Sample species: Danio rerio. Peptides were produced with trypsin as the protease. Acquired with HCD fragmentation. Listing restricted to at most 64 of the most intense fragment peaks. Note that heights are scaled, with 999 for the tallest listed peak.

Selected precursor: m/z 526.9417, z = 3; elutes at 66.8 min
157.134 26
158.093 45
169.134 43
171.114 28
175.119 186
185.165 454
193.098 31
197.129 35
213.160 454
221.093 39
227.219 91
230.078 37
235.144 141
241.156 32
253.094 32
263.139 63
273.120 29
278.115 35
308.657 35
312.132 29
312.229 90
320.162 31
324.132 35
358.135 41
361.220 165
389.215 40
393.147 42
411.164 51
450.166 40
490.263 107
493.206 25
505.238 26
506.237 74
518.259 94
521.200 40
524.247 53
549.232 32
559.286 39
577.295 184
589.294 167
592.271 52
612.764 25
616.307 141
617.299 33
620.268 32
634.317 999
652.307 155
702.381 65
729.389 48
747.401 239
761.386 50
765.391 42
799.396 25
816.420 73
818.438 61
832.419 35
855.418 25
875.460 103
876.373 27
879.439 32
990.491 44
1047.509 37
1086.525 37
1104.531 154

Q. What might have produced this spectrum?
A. VIVYGGN[Deamidated]GALGSESVR
Confidence: confident, 99%

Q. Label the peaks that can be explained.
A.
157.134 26 unknown
158.093 45 y1-NH3
169.134 43 unknown
171.114 28 LG internal
175.119 186 y1
185.165 454 a2
193.098 31 YG-CO internal
197.129 35 unknown
213.160 454 b2
221.093 39 YG internal
227.219 91 unknown
230.078 37 GGN[Deamidated] internal
235.144 141 VY-CO internal
241.156 32 unknown
253.094 32 unknown
263.139 63 VY internal
273.120 29 unknown
278.115 35 YGG internal
308.657 35 y6-H2O++
312.132 29 unknown
312.229 90 b3
320.162 31 VYG internal
324.132 35 unknown
358.135 41 unknown
361.220 165 y3
389.215 40 unknown
393.147 42 unknown
411.164 51 unknown
450.166 40 unknown
490.263 107 y4
493.206 25 unknown
505.238 26 unknown
506.237 74 unknown
518.259 94 unknown
521.200 40 unknown
524.247 53 unknown
549.232 32 unknown
559.286 39 y5-H2O
577.295 184 y5
589.294 167 unknown
592.271 52 unknown
612.764 25 unknown
616.307 141 y6-H2O
617.299 33 unknown
620.268 32 unknown
634.317 999 y6
652.307 155 unknown
702.381 65 unknown
729.389 48 y7-H2O
747.401 239 y7
761.386 50 b8
765.391 42 unknown
799.396 25 unknown
816.420 73 unknown
818.438 61 y8
832.419 35 b9
855.418 25 unknown
875.460 103 y9
876.373 27 unknown
879.439 32 unknown
990.491 44 y10
1047.509 37 y11
1086.525 37 y12-H2O
1104.531 154 y12

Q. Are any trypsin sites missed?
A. None present.

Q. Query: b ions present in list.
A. b2, b3, b8 and b9.

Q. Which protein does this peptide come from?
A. Dihydropteridine reductase (qdprb.2, F1REK5), residues 25 to 40.

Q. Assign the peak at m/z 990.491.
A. The ion y10 accounts for m/z 990.491: the last 10 residues (NGALGSESVR), charge 1+.